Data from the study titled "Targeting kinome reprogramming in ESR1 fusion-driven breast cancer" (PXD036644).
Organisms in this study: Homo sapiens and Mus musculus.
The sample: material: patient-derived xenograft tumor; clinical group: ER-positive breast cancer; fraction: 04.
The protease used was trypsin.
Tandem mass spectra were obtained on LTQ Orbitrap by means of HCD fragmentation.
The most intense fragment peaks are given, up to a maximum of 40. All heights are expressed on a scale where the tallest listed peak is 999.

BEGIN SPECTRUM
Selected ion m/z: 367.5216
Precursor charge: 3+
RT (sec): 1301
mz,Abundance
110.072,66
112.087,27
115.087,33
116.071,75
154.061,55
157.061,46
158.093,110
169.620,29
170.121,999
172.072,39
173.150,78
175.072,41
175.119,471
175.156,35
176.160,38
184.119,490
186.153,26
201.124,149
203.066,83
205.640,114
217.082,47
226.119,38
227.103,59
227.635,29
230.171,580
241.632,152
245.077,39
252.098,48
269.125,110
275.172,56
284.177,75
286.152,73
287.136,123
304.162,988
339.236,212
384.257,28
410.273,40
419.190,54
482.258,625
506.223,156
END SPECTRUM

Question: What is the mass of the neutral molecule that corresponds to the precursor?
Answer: Using (m/z − 1.00728) × 3, the mass is 1099.543 Da.

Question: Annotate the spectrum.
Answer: 175.119: y(1) +R, 304.162: y(2) +E, 419.190: y(3) +D, 506.223: y(4) +S, 184.119: b(1)²⁺ +(tmt)-H, 482.258: b(2) +D, 241.632: b(2)²⁺, 158.093: y(1)-NH3, 286.152: y(2)-H2O, 287.136: y(2)-NH3, 339.236: a(1), 175.072: internal SD-CO, 201.124: internal IS, 203.066: internal SD, 217.082: internal DE-CO, 245.077: internal DE, 110.072: H immonium, 112.087: R-NH3 immonium, 230.171: tag ion

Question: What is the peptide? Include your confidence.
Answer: (tmt)-HDISDER
P(correct): 0.99

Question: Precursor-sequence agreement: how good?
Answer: The theoretical value, m/z 367.5226, yields a relative error of -2.8 ppm.